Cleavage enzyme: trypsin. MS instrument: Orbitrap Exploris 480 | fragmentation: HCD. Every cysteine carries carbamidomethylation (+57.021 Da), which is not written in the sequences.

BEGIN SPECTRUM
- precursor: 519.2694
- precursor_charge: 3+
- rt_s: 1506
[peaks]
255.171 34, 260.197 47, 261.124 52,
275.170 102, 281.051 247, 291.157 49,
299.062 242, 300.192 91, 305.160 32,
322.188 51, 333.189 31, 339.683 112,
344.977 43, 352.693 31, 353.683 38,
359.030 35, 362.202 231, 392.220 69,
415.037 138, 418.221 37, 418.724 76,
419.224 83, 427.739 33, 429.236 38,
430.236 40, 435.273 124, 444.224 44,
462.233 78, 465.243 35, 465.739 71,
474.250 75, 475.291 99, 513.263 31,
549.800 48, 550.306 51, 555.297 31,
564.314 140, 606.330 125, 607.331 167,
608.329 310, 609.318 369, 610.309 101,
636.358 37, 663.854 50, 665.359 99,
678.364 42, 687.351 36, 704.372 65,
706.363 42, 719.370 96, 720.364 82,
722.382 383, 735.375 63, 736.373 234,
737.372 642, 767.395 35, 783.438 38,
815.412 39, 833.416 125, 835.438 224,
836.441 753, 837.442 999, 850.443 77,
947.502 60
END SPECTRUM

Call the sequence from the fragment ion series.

From precursor m/z 519.2694 and charge 3+, the neutral mass comes to 1554.786 Da.

y series read C-terminus first; origin at water plus a proton (19.018):
y2 322.188: +303.170 = a gap (could be F + R, in either order)
y3 435.273: +113.085 = L/I
y4 564.314: +129.041 = E
y5 665.359: +101.045 = T
y6 722.382: +57.023 = G
y7 850.443: +128.061 = Q
y8 947.502: +97.059 = P
Taking the last y ion from MH+ leaves 608.29 = an open gap

For the b series, read from the N-terminus and start from a proton (1.007):
b ion 333.189: +332.182 = an open gap
b ion 462.233: +129.044 = E
b ion 706.363: +244.130 = a gap (could be F + P, or L/I + M, in either order)

b 462.233 plus y 947.502 differs from the neutral mass plus two protons by 147.07 = F

The steps fix (332.182 Da)EFPQGTEL(303.170 Da), where a mass stands for residues that they leave open. Each L may be isoleucine.

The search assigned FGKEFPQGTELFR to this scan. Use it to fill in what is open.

332.182 Da is FGK, whose residues add up to 332.185.
303.170 Da is FR, whose residues add up to 303.170.
The peptide's calculated mass is 1554.783 Da.

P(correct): 0.99
Fragment matches: y6 722.382, y4 564.314, y7-NH3 833.416, y3 435.273, y5 665.359, b4 462.233, y7 850.443, y8++ 474.250, y8-NH3++ 465.739, y6-H2O 704.372, y8 947.502, y2 322.188, b4-H2O 444.224, b6 706.363, a6 678.364, b6++ 353.683, y8-H2O++ 465.243, b5++ 305.160, y6-H2O++ 352.693, b3 333.189, p-H2O+++ 513.263
Probably mixed in: SLVEMLSAGK [z=2] - y3 275.170, b3 300.192, y4 362.202, b4 429.236, y5 475.291, y6 606.330, y7 735.375